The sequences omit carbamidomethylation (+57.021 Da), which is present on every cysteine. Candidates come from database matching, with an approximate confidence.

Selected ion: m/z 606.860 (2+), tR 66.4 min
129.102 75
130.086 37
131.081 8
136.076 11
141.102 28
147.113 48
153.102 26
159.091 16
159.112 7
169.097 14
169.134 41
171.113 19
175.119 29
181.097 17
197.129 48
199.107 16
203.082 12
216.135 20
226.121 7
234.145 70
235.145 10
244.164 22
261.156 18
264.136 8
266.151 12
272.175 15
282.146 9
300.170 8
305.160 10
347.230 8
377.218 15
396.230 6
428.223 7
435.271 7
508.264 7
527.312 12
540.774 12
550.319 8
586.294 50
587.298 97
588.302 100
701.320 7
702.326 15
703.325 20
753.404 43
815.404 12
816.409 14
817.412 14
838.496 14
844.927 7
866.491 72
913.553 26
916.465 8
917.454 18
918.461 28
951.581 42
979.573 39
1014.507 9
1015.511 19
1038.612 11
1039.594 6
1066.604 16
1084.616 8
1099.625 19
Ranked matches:
- IWARPELISK [0.99]
Modifications: none; Calculated monoisotopic mass: 1211.7026 Da; Matched intensity: 41%; Order taken from the database: A3-R4, P5-E6
Peak annotations:
  129.10 y1-H2O
  130.09 y1-NH3
  147.11 y1
  159.09 immonium W
  216.14 y2-H2O
  234.15 y2
  272.18 a2
  300.17 b2
  347.23 y3
  527.31 b4
  550.32 y9(2+)
  753.40 b6
  838.50 a7
  866.49 b7
  913.55 y8
  951.58 a8
  979.57 b8
  1038.61 a9
  1066.60 b9
  1099.63 y9

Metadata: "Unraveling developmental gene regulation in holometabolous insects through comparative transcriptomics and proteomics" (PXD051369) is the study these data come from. This sample is of Bombyx mori origin. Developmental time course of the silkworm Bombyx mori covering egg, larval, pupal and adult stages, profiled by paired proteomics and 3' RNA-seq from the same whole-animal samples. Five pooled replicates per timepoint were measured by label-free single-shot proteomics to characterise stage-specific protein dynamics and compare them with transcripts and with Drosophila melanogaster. Protease for the digest: trypsin. Tandem mass spectra were obtained on Orbitrap Exploris 480 by means of HCD fragmentation.